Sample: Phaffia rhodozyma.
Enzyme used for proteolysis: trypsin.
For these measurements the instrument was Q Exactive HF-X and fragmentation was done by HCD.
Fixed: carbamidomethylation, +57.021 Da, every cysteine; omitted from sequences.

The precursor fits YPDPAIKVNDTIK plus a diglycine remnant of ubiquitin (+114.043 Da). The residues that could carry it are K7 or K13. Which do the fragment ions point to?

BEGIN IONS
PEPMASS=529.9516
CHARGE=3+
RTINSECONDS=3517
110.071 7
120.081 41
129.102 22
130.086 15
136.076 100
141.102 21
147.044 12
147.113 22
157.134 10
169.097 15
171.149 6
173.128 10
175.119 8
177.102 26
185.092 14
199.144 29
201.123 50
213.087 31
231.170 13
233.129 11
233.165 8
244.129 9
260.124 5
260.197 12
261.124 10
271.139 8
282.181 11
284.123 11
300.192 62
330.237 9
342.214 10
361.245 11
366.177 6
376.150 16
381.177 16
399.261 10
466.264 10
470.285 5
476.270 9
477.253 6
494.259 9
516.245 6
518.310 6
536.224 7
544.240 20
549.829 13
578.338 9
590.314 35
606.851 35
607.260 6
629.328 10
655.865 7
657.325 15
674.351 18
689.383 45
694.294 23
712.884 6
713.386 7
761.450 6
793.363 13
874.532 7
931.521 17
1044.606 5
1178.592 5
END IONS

The modification is assigned to K7: YPDPAIK[+114.0429]VNDTIK. Fits K7, not K13: y_1 at 147.113, y_2 at 260.197 and y_6 at 689.383.

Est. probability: 0.99
Marked peaks: 147.113 (y_1 +K), 260.197 (y_2 +I), 361.245 (y_3 +T), 476.270 (y_4 +D), 590.314 (y_5 +N), 689.383 (y_6 +V), 931.521 (y_7 +K[+114.0429]), 466.264 (y_7 2+), 1044.606 (y_8 +I), 606.851 (y_10 2+ +PA), 712.884 (y_12 2+ +PD), 261.124 (b_2 +YP), 376.150 (b_3 +D), 544.240 (b_5 +PA), 657.325 (b_6 +I), 129.102 (y_1-H2O), 130.086 (y_1-NH3), 233.129 (a_2), 516.245 (a_5), 629.328 (a_6), 282.181 (internal-PAI), 284.123 (internal-DPA), 381.177 (internal-PDPA), 494.259 (internal-PDPAI), 136.076 (immonium Y), 713.386 (y_12 2+ iso1)